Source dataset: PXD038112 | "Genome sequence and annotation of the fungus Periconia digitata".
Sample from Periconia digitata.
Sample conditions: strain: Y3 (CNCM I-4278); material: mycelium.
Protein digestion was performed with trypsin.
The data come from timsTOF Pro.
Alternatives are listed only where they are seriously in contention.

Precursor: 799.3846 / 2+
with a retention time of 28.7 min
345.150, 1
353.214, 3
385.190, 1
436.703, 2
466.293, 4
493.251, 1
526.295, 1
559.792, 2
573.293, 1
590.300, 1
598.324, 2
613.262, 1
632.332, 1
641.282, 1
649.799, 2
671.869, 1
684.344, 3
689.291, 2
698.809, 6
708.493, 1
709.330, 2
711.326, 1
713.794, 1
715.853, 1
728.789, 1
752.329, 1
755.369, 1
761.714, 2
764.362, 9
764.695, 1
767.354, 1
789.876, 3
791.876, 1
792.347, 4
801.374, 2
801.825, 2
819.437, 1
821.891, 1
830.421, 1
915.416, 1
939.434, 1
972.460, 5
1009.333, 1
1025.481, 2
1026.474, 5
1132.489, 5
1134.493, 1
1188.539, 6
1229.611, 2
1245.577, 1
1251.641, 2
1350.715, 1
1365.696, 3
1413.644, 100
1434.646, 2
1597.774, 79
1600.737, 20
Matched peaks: no assignments
ID: unassigned